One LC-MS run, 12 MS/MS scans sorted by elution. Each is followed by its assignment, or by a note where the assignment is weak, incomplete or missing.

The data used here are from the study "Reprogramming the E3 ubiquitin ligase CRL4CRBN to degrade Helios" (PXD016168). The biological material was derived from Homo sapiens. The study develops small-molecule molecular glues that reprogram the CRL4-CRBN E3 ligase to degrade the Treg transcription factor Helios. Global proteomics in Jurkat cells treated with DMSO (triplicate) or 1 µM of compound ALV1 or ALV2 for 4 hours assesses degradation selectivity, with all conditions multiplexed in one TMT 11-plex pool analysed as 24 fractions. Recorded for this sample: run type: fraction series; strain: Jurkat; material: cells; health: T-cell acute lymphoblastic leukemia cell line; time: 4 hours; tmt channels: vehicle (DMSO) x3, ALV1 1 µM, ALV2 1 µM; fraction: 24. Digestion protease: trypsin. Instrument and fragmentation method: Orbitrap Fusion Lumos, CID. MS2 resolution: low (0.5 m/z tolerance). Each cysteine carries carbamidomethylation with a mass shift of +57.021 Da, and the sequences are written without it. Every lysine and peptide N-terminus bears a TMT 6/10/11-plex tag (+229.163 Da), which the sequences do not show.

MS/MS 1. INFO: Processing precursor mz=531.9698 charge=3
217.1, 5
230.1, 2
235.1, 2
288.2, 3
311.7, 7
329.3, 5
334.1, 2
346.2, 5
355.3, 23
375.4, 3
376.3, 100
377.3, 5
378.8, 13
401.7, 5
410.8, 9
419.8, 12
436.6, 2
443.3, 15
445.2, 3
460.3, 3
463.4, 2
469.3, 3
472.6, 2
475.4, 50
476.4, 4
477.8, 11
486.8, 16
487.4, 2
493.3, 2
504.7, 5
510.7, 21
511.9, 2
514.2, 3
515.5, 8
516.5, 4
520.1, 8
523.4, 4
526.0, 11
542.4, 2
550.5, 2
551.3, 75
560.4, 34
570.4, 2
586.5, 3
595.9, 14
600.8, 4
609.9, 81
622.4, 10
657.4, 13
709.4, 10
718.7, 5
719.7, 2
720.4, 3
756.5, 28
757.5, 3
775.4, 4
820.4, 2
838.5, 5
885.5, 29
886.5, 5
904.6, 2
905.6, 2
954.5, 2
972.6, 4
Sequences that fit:
- VQEAVESM(+15.99)VK [99%]
Monoisotopic mass: 1592.8849 Da | Protein's organism: Homo sapiens
Ions assigned: y(3)^2 311.7, b(1) 329.3, y(4)^2 355.3, y(1) 376.3, y(1) iso1 377.3, b(5)^2 378.8, y(5)-18^2 410.8, y(5)^2 419.8, b(6)^2 443.3, y(6)^2 469.3, y(2) 475.4, y(2) iso1 476.4, b(7)-18^2 477.8, b(7)^2 486.8, precursor-18^3 526.0, b(8)-18^2 551.3, b(8)^2 560.4, b(3) 586.5, b(9)^2 609.9, y(3) 622.4, b(4) 657.4, y(4) 709.4, b(5) 756.5, b(5) iso1 757.5, y(5) 838.5, b(6) 885.5, b(6) iso1 886.5, b(7)-18 954.5, b(7) 972.6

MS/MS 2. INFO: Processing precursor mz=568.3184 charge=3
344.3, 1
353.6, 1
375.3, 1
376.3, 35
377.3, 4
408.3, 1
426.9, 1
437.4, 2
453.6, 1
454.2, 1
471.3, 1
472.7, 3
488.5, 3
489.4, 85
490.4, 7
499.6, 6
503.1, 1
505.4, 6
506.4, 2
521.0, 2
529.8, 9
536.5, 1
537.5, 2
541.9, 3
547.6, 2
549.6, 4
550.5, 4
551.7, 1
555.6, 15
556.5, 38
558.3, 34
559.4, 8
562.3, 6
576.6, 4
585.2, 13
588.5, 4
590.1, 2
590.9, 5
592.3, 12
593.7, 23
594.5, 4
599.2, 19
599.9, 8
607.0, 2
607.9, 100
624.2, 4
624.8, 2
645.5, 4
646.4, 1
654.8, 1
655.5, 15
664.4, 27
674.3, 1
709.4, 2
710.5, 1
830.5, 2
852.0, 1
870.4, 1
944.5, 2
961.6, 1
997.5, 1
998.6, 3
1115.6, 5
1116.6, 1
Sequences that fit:
- IDENENNGVLK [99%]
Monoisotopic mass: 1701.9303 Da | Protein's organism: Homo sapiens
Ions assigned: y(1) 376.3, y(1) iso1 377.3, b(6)^2 472.7, y(2) 489.4, y(2) iso1 490.4, b(7)^2 529.8, b(8)^2 558.3, y(3) 588.5, b(9)^2 607.9, y(4) 645.5, y(4) iso1 646.4, b(10)-18^2 655.5, b(10)^2 664.4, b(5) 830.5, b(8) 1115.6

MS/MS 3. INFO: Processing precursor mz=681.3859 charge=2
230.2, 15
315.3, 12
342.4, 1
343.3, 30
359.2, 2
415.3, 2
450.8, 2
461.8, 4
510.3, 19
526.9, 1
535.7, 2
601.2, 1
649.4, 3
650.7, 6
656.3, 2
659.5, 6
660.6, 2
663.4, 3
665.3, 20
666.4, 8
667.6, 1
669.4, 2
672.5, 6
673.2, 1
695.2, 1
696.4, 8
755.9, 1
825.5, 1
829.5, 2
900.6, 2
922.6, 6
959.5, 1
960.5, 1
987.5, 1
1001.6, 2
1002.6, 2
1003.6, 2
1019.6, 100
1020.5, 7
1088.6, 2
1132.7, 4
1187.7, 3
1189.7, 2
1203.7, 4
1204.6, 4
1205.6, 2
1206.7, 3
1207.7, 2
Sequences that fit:
- LPPEYASTVR [99%]
Monoisotopic mass: 1360.7554 Da | Protein's organism: Homo sapiens
Ions assigned: a(1) 315.3, b(1) 343.3, y(8)^2 461.8, y(9)^2 510.3, b(4)-17 649.4, b(4) 666.4, b(4) iso1 667.6, precursor-18^2 672.5, y(6) 696.4, b(5) 829.5, b(6) 900.6, y(8) 922.6, y(9)-18 1001.6, y(9)-17 1002.6, y(9) 1019.6, y(9) iso1 1020.5, b(8) 1088.6, b(9) 1187.7

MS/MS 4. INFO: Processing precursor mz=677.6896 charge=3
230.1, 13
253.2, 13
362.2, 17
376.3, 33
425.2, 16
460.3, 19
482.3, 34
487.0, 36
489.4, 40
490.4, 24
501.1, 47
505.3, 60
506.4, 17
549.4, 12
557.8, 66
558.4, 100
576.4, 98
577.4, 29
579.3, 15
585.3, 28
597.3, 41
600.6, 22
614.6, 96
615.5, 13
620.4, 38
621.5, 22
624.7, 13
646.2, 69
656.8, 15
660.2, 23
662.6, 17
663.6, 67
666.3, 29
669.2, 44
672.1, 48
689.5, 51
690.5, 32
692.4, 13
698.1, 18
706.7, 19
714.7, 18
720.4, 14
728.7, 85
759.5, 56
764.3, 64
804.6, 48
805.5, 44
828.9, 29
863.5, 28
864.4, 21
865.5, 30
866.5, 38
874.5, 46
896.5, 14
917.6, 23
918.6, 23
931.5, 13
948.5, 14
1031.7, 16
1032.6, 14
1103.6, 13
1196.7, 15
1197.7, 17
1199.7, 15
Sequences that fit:
- QFDQDHNLDLAEK [99%]
Monoisotopic mass: 2030.0475 Da | Protein's organism: Homo sapiens
Ions assigned: y(2)^2 or b(2)^2 253.2, y(1) 376.3, b(6)^2 501.1, y(2) or b(2) 505.3, b(7)^2 557.8, y(3) 576.4, y(3) iso1 577.4, y(8)^2 585.3, b(8)^2 614.6, b(3) 620.4, y(4) 689.5, y(10)^2 706.7, b(10)^2 728.7, y(11)^2 or b(11)^2 764.3, y(5) 804.6, b(5) 863.5, y(6) 917.6, y(7) 1031.7

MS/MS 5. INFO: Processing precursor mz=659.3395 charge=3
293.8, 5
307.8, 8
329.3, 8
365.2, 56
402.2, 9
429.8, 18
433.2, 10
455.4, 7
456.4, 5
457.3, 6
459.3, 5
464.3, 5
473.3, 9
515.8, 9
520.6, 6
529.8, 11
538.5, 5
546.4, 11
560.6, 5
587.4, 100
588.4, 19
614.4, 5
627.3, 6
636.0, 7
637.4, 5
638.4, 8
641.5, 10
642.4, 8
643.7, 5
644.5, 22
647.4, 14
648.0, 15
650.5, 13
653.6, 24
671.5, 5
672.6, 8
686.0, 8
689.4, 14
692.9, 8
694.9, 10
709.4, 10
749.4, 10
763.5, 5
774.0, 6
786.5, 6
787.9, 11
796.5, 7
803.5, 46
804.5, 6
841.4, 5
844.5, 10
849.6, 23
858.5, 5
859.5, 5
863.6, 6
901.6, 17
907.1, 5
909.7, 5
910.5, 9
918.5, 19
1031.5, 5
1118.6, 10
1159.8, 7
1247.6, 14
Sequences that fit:
- RVEDESLDNTWLNR [99%]
Monoisotopic mass: 1974.9962 Da | Protein's organism: Homo sapiens
Ions assigned: b(3)^2 307.8, b(4)^2 365.2, y(3) 402.2, b(5)^2 429.8, b(6)^2 473.3, b(7)^2 529.8, b(8)^2 587.4, y(4) 588.4, b(3) 614.4, b(9)^2 644.5, precursor-18^3 653.6, y(5)-18 671.5, b(10)-18^2 686.0, y(5) 689.4, b(10)^2 694.9, y(6)-17 786.5, b(11)^2 787.9, y(6) 803.5, y(6) iso1 804.5, b(12)^2 844.5, b(5) 858.5, b(13)^2 901.6, y(7) 918.5, y(8) 1031.5, y(9) 1118.6, y(10) 1247.6

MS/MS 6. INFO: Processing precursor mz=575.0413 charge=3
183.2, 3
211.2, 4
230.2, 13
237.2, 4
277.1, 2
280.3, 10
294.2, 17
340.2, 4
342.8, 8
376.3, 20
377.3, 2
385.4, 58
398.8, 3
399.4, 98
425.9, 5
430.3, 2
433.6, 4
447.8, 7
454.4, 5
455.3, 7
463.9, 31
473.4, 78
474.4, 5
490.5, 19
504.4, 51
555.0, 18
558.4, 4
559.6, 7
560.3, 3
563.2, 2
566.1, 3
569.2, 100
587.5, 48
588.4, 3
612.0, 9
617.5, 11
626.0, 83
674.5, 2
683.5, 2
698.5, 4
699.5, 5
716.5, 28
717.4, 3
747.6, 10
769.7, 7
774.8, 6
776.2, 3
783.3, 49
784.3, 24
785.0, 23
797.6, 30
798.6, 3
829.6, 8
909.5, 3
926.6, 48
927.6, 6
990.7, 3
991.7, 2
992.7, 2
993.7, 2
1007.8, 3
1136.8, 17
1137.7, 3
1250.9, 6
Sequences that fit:
- KPIPLENPK [99%]
Monoisotopic mass: 1722.1012 Da | Protein's organism: Homo sapiens
Ions assigned: y(2)^2 237.2, b(1)^2 or y(3)^2 294.2, b(2)^2 342.8, y(1) 376.3, y(1) iso1 377.3, b(3)^2 399.4, b(4)^2 447.8, y(6)^2 463.9, y(2) 473.4, y(2) iso1 474.4, b(5)^2 504.4, y(3) or b(1) 587.5, b(7)^2 626.0, b(8)^2 674.5, y(4)-18 698.5, y(4)-17 699.5, y(4) 716.5, y(4) iso1 717.4, a(3) 769.7, b(3) 797.6, b(3) iso1 798.6, y(5) 829.6, y(6)-17 909.5, y(6) 926.6, y(6) iso1 927.6, b(5)-17 990.7, b(5)-17 iso1 991.7, b(5) 1007.8, y(8) or b(6) 1136.8, b(7) 1250.9

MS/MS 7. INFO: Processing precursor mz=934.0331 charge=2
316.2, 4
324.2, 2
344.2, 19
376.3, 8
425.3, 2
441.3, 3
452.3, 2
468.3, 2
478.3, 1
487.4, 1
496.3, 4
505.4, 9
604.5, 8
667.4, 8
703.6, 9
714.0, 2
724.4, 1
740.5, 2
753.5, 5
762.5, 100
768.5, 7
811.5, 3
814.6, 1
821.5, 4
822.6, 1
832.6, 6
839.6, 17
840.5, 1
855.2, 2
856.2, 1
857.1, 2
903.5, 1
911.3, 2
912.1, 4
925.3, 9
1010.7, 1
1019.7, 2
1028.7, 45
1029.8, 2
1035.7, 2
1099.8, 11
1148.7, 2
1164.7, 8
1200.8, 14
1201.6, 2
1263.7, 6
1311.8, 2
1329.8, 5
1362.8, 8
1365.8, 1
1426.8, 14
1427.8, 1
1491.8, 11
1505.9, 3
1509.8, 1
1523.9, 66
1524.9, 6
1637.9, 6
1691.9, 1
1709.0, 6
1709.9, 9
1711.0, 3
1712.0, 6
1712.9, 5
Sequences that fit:
- NPPETAPVEVVEK [99%]
Monoisotopic mass: 1866.0504 Da | Protein's organism: Homo sapiens
Ions assigned: a(1) 316.2, b(1) 344.2, y(1) 376.3, b(2) 441.3, y(2) 505.4, y(3) 604.5, b(4) 667.4, y(4) 703.6, y(11)^2 714.0, a(5) 740.5, y(12)-18^2 753.5, y(12)^2 762.5, b(5) 768.5, a(6) 811.5, b(6)-18 821.5, y(5) 832.6, b(6) 839.6, b(6) iso1 840.5, precursor-18^2 925.3, y(7)-18 1010.7, y(7) 1028.7, y(7) iso1 1029.8, b(8) 1035.7, y(8) 1099.8, b(9) 1164.7, y(9) 1200.8, y(9) iso1 1201.6, b(10) 1263.7, y(10)-18 1311.8, y(10) 1329.8, b(11) 1362.8, y(11) 1426.8, y(11) iso1 1427.8, b(12) 1491.8, y(12)-18 1505.9, y(12) 1523.9, y(12) iso1 1524.9

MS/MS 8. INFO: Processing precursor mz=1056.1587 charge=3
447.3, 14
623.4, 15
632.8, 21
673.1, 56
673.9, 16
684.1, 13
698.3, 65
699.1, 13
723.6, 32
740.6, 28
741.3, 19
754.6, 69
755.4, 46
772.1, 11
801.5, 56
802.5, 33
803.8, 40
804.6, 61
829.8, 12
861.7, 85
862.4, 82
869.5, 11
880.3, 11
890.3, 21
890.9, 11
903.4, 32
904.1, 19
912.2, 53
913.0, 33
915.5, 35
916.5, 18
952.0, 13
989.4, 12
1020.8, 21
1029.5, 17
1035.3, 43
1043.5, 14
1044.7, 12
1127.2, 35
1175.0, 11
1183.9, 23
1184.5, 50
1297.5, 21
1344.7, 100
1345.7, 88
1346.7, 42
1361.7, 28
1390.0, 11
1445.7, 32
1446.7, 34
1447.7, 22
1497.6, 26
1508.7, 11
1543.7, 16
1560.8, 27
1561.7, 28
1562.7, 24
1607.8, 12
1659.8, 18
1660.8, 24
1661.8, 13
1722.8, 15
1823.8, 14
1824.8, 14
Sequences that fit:
- SSQHSLCSMM(+15.99)IVDTPGFQNPEQGGSAR [45%]
- SSQHSLCSM(+15.99)MIVDTPGFQNPEQGGSAR [45%]
Protein's organism: Homo sapiens
Ions assigned, assuming the first: y(5) 447.3, y(13)^2 673.1, b(10)^2 698.3, y(14)^2 723.6, b(11)^2 754.6, y(8) 801.5, y(8) iso1 802.5, b(12)^2 803.8, b(13)^2 861.7, b(6) 869.5, b(14)^2 912.2, y(9) 915.5, y(9) iso1 916.5, b(16)^2 989.4, b(7) 1029.5, y(10) 1043.5, b(19)^2 1183.9, y(13) 1344.7, y(13) iso1 1345.7, y(14) 1445.7, y(14) iso1 1446.7, y(15)-17 1543.7, y(15) 1560.8, y(15) iso1 1561.7, y(16) 1659.8, y(16) iso1 1660.8

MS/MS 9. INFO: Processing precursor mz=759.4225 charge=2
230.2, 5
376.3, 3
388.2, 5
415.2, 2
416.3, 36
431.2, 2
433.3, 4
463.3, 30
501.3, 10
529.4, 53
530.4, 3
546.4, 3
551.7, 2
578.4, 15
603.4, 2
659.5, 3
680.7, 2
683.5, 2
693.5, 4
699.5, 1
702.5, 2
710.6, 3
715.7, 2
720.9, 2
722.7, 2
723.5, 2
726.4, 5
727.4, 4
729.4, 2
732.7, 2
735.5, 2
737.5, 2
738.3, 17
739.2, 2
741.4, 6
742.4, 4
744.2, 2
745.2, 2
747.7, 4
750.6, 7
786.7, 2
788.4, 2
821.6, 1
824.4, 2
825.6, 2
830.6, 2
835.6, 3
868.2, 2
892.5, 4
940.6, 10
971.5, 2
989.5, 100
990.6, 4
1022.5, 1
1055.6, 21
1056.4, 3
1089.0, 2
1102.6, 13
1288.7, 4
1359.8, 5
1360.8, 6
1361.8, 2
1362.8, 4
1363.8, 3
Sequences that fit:
- WIPGAADDSK [99%]
Monoisotopic mass: 1516.8291 Da | Protein's organism: Homo sapiens
Ions assigned: y(1) 376.3, a(1) 388.2, b(1) 416.3, y(2) 463.3, a(2) 501.3, b(2) 529.4, b(2) iso1 530.4, y(3) 578.4, y(4) 693.5, a(5) 726.4, precursor-18^2 750.6, b(6) 825.6, y(6) 835.6, y(7) 892.5, b(7) 940.6, y(8)-18 971.5, y(8) 989.5, y(8) iso1 990.6, b(8) 1055.6, b(8) iso1 1056.4, y(9) 1102.6

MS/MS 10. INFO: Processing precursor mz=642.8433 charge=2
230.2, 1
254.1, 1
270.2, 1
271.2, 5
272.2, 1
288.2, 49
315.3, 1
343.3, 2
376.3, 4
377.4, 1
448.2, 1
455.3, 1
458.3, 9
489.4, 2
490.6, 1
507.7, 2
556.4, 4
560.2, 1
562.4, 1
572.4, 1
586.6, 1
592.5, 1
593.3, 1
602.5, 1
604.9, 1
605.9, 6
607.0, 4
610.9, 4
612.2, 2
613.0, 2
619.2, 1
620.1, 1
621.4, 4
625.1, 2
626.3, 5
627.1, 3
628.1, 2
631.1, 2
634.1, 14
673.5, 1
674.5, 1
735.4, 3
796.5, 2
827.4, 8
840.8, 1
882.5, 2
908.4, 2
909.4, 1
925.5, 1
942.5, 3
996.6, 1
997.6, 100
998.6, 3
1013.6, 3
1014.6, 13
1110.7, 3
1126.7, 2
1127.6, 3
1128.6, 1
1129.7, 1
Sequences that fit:
- IDNYFDLR [99%]
Monoisotopic mass: 1283.6713 Da | Protein's organism: Homo sapiens
Ions assigned: y(2)-17 271.2, y(2) 288.2, b(2) 458.3, precursor-18^2 634.1, b(4) 735.4, y(6) 827.4, y(7) 942.5, b(6) 997.6, b(6) iso1 998.6, b(7) 1110.7

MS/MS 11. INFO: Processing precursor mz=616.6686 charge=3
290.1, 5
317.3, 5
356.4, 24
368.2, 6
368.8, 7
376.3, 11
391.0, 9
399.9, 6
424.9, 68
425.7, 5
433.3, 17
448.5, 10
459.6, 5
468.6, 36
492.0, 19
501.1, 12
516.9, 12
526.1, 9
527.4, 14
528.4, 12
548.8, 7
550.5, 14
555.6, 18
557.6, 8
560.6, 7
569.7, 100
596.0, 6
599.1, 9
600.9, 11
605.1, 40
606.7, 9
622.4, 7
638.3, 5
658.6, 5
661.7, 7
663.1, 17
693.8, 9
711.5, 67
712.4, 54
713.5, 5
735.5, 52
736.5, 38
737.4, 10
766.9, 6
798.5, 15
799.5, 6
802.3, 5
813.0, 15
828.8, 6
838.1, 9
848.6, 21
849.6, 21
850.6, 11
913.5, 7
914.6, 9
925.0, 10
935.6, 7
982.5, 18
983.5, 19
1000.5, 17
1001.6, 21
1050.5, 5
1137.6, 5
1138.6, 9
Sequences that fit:
- MFNIISDSPSPIAAR [99%]
Monoisotopic mass: 1846.9814 Da | Protein's organism: Homo sapiens
Ions assigned: y(3) 317.3, y(7)^2 356.4, y(8)^2 399.9, b(5)^2 424.9, b(6)^2 468.6, y(10)-18^2 492.0, y(10)^2 501.1, b(7)-18^2 516.9, b(7)^2 526.1, y(5) 527.4, y(11)^2 557.6, b(8)^2 569.7, y(12)-18^2 605.1, b(3) 622.4, y(7) 711.5, b(4) 735.5, y(8) 798.5, y(8) iso1 799.5, b(5) 848.6, y(9) 913.5, b(6) 935.6, y(10)-18 982.5, y(10)-17 983.5, y(10) 1000.5, b(7) 1050.5, b(8) 1137.6

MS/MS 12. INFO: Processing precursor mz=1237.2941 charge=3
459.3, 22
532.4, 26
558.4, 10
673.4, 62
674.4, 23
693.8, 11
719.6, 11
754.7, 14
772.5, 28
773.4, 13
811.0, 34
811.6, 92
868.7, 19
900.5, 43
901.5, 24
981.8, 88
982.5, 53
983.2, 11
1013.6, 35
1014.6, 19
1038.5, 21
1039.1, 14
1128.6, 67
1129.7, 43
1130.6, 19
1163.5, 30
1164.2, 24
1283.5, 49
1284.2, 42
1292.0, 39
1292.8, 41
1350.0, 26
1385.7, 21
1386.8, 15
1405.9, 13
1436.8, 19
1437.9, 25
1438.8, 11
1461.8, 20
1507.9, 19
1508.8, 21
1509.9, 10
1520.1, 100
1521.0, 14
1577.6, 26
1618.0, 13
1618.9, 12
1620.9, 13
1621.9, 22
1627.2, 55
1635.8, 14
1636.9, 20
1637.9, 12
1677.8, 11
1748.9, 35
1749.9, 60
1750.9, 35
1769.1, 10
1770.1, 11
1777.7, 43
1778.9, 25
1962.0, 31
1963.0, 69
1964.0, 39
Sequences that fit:
- NDVDVQIDQESYLPEDIAGGVEIYNGDRK [99%]
Monoisotopic mass: 3708.8525 Da | Protein's organism: Homo sapiens
Ions assigned: b(2) 459.3, y(2) 532.4, b(3) 558.4, b(4) 673.4, b(4) iso1 674.4, y(12)^2 754.7, b(5) 772.5, b(5) iso1 773.4, y(13)^2 811.0, y(14)^2 868.7, b(6) 900.5, b(6) iso1 901.5, y(16)^2 981.8, b(7) 1013.6, b(7) iso1 1014.6, y(17)^2 1038.5, b(8) 1128.6, b(8) iso1 1129.7, y(19)^2 1163.5, y(21)^2 1292.0, b(10) 1385.7, b(10) iso1 1386.8, y(23)^2 1405.9, y(11) 1436.8, b(24)-18^2 1437.9, y(12) 1507.9, y(12) iso1 1508.8, y(13) 1620.9, b(12) 1635.8, b(13) 1748.9, y(16) 1962.0